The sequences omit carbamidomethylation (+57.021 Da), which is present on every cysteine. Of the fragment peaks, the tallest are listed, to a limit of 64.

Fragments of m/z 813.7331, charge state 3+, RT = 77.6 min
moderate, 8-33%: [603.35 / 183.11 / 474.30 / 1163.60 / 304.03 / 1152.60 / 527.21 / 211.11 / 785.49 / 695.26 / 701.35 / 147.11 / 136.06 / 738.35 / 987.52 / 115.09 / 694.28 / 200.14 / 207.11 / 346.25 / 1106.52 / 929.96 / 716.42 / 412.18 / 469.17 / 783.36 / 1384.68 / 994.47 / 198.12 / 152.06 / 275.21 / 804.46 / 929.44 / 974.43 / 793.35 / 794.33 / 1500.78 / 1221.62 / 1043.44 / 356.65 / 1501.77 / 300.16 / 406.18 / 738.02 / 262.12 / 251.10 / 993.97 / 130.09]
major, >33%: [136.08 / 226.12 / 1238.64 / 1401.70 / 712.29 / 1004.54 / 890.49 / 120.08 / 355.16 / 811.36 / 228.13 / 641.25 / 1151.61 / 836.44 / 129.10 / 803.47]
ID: INPQEGNN[Deamidated]AVYSFNSSIEQAKK [possible, 50%]; or INPQEGN[Deamidated]NAVYSFNSSIEQAKK [possible, 40%]
The site of the modification is ambiguous.
Fragment matches for the first candidate: y1 = 147.11, y2 = 275.21, y3 = 346.25, y4 = 474.30, y5 = 603.35, y6 = 716.42, y7 = 803.47, y8 = 890.49, y9 = 1004.54, y10 = 1151.61, y11 = 1238.64, y12 = 1401.70, y12(2+) = 701.35, y13 = 1500.78, y17(2+) = 929.44, y18(2+) = 993.97, y20(2+) = 1106.52, b2 = 228.13, y1-H2O = 129.10, y1-NH3 = 130.09, y9-NH3 = 987.52, y11-NH3 = 1221.62, y12-NH3 = 1384.68, b2-NH3 = 211.11, a2 = 200.14, int(PQ-CO) = 198.12, int(PQ) = 226.12, int(YS) = 251.10, int(FN) = 262.12, int(PQE) = 355.16, int(PQEG) = 412.18, int(PQEGNN[Deamidated]) = 641.25, F immonium = 120.08, Y immonium = 136.08, y18(2+) M+1 = 994.47

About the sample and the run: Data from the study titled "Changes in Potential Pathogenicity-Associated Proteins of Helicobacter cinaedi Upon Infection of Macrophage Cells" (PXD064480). The biological source of the sample is Helicobacter cinaedi CCUG 18818 = ATCC BAA-847. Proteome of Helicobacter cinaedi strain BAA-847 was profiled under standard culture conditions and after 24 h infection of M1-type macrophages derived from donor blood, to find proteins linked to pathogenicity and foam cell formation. Conditions of this sample: strain: ATCC BAA-847. Enzyme: trypsin. The mass spectrometer was Q Exactive HF.